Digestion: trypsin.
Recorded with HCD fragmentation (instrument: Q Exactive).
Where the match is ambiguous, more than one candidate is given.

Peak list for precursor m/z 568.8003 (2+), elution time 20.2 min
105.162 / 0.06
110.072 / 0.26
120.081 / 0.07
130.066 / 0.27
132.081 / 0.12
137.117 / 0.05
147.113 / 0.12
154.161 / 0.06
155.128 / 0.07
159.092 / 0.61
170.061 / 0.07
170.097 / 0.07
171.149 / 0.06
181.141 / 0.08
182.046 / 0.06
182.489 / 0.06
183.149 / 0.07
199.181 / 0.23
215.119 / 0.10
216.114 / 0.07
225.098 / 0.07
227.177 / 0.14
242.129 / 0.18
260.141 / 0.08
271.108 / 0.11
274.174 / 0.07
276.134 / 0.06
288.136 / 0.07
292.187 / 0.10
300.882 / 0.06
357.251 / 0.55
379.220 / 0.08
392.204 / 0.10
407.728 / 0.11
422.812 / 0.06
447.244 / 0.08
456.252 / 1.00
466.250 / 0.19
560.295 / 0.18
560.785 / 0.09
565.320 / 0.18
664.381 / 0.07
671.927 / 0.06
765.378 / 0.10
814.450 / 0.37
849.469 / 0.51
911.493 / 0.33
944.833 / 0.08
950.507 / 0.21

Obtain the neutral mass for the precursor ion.
1135.586 Da; that is (m/z − 1.00728) times 2.

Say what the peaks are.
110.072 → imm(H)
137.117 → y1-H2O
155.128 → y1
159.092 → imm(W)
260.141 → a2
274.174 → y2-H2O
288.136 → b2
292.187 → y2
379.220 → y3
466.250 → y4
560.295 → precursor-NH3^2
565.320 → y5
664.381 → y6
849.469 → y9
950.507 → y10

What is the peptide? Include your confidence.
WTGGAVVSSHK[+8.0142] [firm]

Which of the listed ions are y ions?
y1, y2, y3, y4, y5, y6, y9 and y10.

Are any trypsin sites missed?
Count: 0.

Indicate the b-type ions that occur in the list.
b2.

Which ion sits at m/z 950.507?
Peak at m/z 950.507, assigned y10: the last 10 residues (TGGAVVSSHK), charge 1+.